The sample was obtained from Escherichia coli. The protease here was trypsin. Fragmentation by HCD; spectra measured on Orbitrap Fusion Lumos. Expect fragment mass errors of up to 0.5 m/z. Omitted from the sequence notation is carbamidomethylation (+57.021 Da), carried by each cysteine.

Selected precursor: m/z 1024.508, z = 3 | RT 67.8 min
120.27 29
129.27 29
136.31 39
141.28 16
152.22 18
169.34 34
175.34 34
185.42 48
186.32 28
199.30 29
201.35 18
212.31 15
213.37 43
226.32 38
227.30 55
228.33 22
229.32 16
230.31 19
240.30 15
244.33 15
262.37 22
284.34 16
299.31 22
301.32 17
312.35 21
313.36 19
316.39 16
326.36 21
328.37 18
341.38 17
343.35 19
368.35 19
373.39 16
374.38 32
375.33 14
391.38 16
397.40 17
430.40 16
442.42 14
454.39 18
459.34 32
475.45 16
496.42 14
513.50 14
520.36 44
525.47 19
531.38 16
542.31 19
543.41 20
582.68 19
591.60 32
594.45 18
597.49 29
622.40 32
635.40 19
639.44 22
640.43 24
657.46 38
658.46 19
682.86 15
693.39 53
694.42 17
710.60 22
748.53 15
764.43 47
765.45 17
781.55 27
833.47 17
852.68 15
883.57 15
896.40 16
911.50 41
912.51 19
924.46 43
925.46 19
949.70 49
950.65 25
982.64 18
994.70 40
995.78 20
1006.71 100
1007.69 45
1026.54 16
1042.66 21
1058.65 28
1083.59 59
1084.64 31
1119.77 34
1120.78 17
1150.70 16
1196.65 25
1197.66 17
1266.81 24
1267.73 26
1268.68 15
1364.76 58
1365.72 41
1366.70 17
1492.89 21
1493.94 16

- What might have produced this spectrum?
  * VLDSKNPEVQALLNDAPALGDYLDEESR - 99%

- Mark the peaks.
  136.31 → immonium Y
175.34 → y(1)+
185.42 → a(2)+
213.37 → b(2)+
262.37 → y(2)+
328.37 → b(3)+
391.38 → y(3)+
442.42 → b(8)++
520.36 → y(4)+
542.31 → y(9)++
543.41 → b(5)+
591.60 → b(11)++
635.40 → y(5)+
639.44 → b(6)-H2O+
640.43 → b(6)-NH3+
657.46 → b(6)+
658.46 → b(6)+ M+1
748.53 → y(6)+
883.57 → b(8)+
911.50 → y(7)+
912.51 → y(7)+ M+1
982.64 → b(9)+
1026.54 → y(8)+
1083.59 → y(9)+
1084.64 → y(9)+ M+1
1196.65 → y(10)+
1197.66 → y(10)+ M+1
1266.81 → a(12)+
1267.73 → y(11)+
1268.68 → y(11)+ M+1
1364.76 → y(12)+
1365.72 → y(12)+ M+1

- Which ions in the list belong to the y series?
  y1, y2, y3, y4, y5, y6, y7, y8, y9, y10, y11 and y12.

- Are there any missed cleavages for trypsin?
  The missed-cleavage count is 1, with no cut after K5.

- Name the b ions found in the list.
  b2, b3, b5, b6, b8, b9 and b11.